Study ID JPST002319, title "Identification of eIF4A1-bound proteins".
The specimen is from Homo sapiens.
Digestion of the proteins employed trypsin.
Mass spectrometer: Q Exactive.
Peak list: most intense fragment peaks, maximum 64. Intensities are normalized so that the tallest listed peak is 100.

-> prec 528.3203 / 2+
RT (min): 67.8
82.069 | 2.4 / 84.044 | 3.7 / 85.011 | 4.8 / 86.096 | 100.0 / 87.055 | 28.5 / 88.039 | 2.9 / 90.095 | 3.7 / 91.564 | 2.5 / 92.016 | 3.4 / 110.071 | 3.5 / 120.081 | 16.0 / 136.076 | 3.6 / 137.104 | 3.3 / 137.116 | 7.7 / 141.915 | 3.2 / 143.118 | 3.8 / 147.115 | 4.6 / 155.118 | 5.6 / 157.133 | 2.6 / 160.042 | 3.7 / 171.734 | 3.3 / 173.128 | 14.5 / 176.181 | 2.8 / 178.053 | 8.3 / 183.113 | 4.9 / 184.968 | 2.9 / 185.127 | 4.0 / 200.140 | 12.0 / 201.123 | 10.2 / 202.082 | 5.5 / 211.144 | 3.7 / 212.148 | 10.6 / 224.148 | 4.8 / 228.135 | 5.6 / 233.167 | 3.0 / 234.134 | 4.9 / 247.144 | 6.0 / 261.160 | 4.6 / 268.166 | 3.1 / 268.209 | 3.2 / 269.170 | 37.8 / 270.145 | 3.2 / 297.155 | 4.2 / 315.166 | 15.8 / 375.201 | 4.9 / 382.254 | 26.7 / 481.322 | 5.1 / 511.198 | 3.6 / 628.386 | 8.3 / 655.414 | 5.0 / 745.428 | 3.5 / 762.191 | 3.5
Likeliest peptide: unknown
Neutral mass: 1054.626 Da